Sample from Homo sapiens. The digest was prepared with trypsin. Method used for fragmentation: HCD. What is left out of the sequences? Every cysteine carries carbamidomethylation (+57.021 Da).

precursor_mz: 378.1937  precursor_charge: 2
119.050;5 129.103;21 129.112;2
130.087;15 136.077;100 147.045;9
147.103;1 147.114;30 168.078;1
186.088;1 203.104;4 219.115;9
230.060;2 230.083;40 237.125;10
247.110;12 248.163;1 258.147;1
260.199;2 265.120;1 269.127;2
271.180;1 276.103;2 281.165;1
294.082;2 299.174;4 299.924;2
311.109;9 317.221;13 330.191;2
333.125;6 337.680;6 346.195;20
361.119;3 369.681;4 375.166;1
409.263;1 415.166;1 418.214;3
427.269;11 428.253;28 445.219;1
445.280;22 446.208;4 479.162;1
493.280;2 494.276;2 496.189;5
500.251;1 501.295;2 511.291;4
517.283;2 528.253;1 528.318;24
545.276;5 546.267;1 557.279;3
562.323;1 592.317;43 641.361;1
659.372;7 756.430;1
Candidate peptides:
1. YM[Oxidation]QGLK (99%)
Monoisotopic mass: 754.3684 Da; Explained intensity: 74%; Bonds covered: 5 of 5; Neutral mass: 754.373 Da; Residues whose order the peaks leave open: none
Assigned peaks:
129.103: y1-H2O
130.087: y1-NH3
136.077: immonium Y
147.114: y1
186.088: int(QG)
247.110: b2-CH4SO
260.199: y2
276.103: int(M[Oxidation]Q)
299.174: int(QGL)
311.109: b2
317.221: y3
333.125: int(M[Oxidation]QG)
346.195: p-CH4SO++
369.681: p-NH3++
375.166: b3-CH4SO
427.269: y4-H2O
428.253: y4-NH3
445.280: y4
446.208: int(M[Oxidation]QGL)
479.162: b4-NH3
496.189: b4
528.318: y5-CH4SO
545.276: b5-CH4SO
592.317: y5